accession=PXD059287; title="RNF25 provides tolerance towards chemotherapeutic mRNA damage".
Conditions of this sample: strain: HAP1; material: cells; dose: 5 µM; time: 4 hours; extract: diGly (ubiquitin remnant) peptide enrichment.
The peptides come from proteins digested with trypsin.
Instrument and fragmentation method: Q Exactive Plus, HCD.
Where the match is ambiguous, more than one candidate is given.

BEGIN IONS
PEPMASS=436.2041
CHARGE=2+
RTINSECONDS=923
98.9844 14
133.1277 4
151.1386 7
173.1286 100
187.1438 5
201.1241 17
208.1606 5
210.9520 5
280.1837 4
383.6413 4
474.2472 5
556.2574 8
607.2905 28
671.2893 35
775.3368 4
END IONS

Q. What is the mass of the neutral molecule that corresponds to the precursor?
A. 870.394 Da, i.e. (m/z − 1.00728) × 2.

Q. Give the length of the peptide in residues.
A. The peptide has 7 residues.

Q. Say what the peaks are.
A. 133.1277 y1-H2O | 151.1386 y1 | 173.1286 a2 | 201.1241 b2 | 280.1837 y2 | 556.2574 y4 | 607.2905 y5-CH4SO | 671.2893 y5

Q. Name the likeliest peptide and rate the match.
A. {"SLDEM[Oxidation]EK[Label:2H(4)]": "99%"}

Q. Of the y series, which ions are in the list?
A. y1, y2, y4 and y5.

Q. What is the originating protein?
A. Splicing factor, proline- and glutamine-rich (SFPQ, P23246), residues 496 to 502.

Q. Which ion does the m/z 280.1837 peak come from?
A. m/z 280.1837, ion y2, the last 2 residues (EK), charge 1+.

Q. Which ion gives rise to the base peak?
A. mz=173.1286; ion=a2; description=the first 2 residues (SL), charge 1+, minus CO